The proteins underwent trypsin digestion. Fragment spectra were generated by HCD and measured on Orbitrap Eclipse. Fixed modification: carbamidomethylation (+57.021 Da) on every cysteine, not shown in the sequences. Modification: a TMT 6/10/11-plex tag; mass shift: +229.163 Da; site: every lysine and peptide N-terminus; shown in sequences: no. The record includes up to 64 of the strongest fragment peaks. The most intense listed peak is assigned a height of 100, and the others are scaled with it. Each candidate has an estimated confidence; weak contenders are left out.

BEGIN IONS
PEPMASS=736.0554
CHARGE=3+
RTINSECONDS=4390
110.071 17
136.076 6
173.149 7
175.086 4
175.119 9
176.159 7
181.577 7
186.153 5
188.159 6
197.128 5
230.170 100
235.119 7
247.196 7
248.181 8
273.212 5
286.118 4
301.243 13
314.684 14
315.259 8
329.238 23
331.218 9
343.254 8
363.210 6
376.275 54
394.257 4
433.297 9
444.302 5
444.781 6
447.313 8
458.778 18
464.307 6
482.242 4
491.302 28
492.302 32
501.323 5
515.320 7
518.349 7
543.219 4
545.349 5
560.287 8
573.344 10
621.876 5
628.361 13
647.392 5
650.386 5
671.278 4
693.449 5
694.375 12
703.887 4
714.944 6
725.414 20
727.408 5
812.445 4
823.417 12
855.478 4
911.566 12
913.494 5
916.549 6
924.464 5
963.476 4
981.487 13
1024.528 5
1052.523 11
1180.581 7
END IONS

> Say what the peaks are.
immonium H (110.071) | immonium Y (136.076) | cleaved tag (230.170) | int(PH) (235.119) | a1 (301.243) | y3++ (314.684) | b1 (329.238) | y4++ (363.210) | y1 (376.275) | a2 (464.307) | y2 (491.302) | b2 (492.302) | y3 (628.361) | b3 (694.375) | y4 (725.414) | y5 (812.445) | b4 (823.417) | y6 (913.494) | b5 (924.464) | b6-H2O (963.476) | b6 (981.487) | a7 (1024.528) | b7 (1052.523) | b8 (1180.581)

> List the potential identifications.
VYW[Oxidation]ETGAQITSPHDK, 90%

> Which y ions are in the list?
y1, y2, y3, y4, y5 and y6.